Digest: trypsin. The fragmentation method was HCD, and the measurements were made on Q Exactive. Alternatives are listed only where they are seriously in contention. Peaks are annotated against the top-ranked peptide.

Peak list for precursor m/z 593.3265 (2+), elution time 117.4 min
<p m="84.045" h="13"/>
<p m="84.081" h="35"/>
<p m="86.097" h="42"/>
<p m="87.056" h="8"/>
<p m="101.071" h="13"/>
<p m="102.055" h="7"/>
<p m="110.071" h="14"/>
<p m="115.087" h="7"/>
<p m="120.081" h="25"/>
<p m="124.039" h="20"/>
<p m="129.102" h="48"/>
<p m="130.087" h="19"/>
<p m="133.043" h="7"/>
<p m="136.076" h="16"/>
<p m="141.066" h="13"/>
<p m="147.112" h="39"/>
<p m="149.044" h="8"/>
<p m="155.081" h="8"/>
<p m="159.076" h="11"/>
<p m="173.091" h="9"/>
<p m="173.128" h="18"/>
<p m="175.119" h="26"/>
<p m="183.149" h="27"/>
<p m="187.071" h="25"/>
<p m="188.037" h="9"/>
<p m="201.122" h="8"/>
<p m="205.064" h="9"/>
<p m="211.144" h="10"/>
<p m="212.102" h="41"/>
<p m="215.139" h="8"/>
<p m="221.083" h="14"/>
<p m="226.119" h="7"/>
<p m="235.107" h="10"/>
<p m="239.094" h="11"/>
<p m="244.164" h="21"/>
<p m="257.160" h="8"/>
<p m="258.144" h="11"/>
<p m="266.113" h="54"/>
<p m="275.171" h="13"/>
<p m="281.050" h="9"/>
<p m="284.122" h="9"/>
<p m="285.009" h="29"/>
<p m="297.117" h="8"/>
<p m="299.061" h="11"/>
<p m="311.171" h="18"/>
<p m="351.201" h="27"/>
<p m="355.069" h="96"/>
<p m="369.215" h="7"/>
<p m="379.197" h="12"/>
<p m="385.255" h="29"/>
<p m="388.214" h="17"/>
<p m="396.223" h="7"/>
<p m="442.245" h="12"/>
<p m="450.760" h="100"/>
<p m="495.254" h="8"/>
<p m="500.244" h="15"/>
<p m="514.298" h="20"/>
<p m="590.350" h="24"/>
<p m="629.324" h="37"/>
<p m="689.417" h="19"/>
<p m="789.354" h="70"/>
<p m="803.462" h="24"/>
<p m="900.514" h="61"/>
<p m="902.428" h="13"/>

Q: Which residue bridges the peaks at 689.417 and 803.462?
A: The residue matching the gap of 114.045 is asparagine (N), residue mass 114.043.

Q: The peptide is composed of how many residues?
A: Length: 11 residues.

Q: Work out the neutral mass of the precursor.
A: 1184.638 Da, where the mass equals 2 times (m/z − 1.00728).

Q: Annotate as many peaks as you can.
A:
| m/z | ion |
|---|---|
| 84.045 | immonium Q-NH3 |
| 84.081 | immonium K-NH3 |
| 86.097 | immonium L/I |
| 87.056 | immonium N |
| 101.071 | immonium Q |
| 129.102 | y1-H2O |
| 130.087 | y1-NH3 |
| 147.112 | y1 |
| 159.076 | a2 |
| 187.071 | b2 |
| 257.160 | y2-H2O |
| 258.144 | a3 |
| 275.171 | y2 |
| 311.171 | int. VPN |
| 442.245 | y8-NH3++ |
| 450.760 | y8++ |
| 590.350 | y5 |
| 689.417 | y6 |
| 803.462 | y7 |
| 900.514 | y8 |

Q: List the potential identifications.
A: ADVPNVTTIQK, probability 99%
Probably mixed in: EGPLC(+57.02)DEPIR, charge 2, m/z 593.28; its peaks: y1 175.119, b3 284.122, y3 385.255, y4 514.298, y5 629.324, y6 789.354